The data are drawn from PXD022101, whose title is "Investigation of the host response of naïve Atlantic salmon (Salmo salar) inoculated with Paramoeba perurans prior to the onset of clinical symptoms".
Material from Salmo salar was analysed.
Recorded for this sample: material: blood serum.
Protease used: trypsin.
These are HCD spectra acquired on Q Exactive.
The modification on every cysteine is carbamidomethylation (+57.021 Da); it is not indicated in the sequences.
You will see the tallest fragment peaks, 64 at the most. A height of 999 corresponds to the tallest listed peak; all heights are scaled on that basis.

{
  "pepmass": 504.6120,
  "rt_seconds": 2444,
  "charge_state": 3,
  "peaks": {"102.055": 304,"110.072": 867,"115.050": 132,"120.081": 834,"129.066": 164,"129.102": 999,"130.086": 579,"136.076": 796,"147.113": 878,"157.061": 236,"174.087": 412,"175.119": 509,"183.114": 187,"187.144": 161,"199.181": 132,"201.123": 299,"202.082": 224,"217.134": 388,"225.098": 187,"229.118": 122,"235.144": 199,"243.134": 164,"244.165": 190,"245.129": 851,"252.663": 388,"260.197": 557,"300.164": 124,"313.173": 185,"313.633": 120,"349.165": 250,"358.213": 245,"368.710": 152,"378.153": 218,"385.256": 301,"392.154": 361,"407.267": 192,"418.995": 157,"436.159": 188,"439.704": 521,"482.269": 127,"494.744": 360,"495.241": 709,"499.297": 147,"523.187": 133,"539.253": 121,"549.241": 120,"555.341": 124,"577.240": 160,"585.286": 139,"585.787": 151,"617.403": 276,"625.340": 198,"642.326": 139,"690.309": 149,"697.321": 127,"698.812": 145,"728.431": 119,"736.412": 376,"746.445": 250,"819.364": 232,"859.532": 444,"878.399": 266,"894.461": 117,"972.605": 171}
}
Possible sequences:
1) NSNSHIIELPFIK - 0.99
Mods: none
Calculated mass: 1510.8144 Da
Error: -0.1 ppm
Intensity explained: 46%
Bond coverage: 10 of 12
Residues whose order the peaks leave open: N1-S2, N3-S4
Labelled peaks: 147.113 is y(1) | 260.197 is y(2) | 407.267 is y(3) | 252.663 is y(4)++ | 617.403 is y(5) | 746.445 is y(6) | 859.532 is y(7) | 972.605 is y(8) | 555.341 is y(9)++ | 202.082 is b(2) | 129.102 is y(1)-H2O | 130.086 is y(1)-NH3 | 728.431 is y(6)-H2O | 523.187 is b(5)-NH3 | 878.399 is b(8)-NH3 | 439.704 is b(8)-NH3++ | 174.087 is a(2) | 358.213 is int(LPF) | 102.055 is imm. E | 110.072 is imm. H | 120.081 is imm. F